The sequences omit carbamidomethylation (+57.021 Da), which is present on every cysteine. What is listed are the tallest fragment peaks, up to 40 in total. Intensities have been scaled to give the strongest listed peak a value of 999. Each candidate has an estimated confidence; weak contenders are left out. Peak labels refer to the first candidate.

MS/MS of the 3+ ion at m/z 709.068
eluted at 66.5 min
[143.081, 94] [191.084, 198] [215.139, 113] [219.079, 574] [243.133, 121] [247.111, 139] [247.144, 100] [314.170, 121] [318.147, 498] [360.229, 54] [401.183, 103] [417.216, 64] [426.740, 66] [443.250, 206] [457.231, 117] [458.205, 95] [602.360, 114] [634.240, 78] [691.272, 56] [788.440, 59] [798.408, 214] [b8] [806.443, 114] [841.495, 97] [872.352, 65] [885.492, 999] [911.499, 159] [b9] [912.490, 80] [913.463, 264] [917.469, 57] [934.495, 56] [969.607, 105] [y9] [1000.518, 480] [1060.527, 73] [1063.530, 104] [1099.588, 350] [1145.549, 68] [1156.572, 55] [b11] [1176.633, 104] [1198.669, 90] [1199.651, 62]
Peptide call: RPISADSAIMNPASKVIALK(carb) (confidence 0.20) / RPISADSAIMNPASK(carb)VIALK (confidence 0.10) / another sequence or form (confidence 0.70)
The peaks do not settle the modification site.
Observed mass: 2124.182 Da

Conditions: Source species: Homo sapiens. Sample conditions: material: colon biopsy tissue; clinical group: severe ulcerative colitis; treatment: none (no infliximab history). Digestion: trypsin. Mass spectrometer: Orbitrap Exploris 480. Fragmentation method: HCD.